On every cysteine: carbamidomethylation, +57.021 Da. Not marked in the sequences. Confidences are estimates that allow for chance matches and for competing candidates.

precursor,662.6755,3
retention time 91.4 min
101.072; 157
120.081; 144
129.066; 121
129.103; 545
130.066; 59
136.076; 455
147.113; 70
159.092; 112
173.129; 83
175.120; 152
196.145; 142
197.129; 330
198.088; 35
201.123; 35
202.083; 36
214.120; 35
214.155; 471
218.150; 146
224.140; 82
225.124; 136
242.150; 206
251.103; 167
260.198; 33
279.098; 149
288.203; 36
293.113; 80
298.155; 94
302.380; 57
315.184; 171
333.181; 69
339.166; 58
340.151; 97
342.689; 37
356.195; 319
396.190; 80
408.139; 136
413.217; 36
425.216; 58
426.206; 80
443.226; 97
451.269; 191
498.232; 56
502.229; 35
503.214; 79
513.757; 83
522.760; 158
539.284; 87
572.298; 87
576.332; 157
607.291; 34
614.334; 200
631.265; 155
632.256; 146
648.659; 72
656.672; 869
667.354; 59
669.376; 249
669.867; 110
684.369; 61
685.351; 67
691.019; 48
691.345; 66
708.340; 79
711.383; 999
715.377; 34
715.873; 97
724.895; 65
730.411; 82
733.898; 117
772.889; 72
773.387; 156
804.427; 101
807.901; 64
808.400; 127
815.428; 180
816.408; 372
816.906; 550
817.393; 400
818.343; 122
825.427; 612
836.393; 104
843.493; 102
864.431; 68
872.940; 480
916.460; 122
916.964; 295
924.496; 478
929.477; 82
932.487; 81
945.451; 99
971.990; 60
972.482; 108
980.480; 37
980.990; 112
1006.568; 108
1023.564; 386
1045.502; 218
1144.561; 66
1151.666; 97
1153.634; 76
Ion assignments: 175.120 y1+, 288.203 y2+, 451.269 y3+, 614.334 y4+, 711.383 y5+, 356.195 y5++, 825.427 y6+, 413.217 y6++, 924.496 y7+, 1023.564 y8+, 1151.666 y9+, 576.332 y9++, 669.376 y10++, 733.898 y11++, 815.428 y12++, 872.940 y13++, 929.477 y14++, 242.150 b2+, 808.400 y6-NH3+, 724.895 y11-H2O++, 864.431 y13-NH3++, 224.140 b2-H2O+, 225.124 b2-NH3+, 339.166 b3-H2O+, 340.151 b3-NH3+, 502.229 b4-H2O+, 503.214 b4-NH3+, 632.256 b5-NH3+, 818.343 b6-NH3+, 945.451 b7-H2O+, 1045.502 b8-NH3+, 522.760 b8-H2O++, 1144.561 b9-NH3+, 572.298 b9-H2O++, 101.072 a1+, 214.155 a2+, 656.672 precursor-H2O+++, 214.120 internal-VN, 251.103 internal-DY-CO, 279.098 internal-DY, 293.113 internal-YE, 315.184 internal-WK, 408.139 internal-DYE, 607.291 internal-YEWK, 136.076 imm. Y, 159.092 imm. W
Sequence: QLDYEWKVVNPYYLR
Probability correct: 0.99
Lower-ranked matches: none in contention
Modifications: none; Formula: C95H136N22O25; Calculated mass: 1985.0047 Da; Explained intensity: 60%; Bonds covered: 14 of 14; Protein's organism: Homo sapiens; Observed mass: 1985.005 Da; Residues whose order the peaks leave open: none

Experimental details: The sample is from Homo sapiens. Sample details: material: cultured breast cancer cells. The digestion used trypsin. Note that fragmentation was by HCD.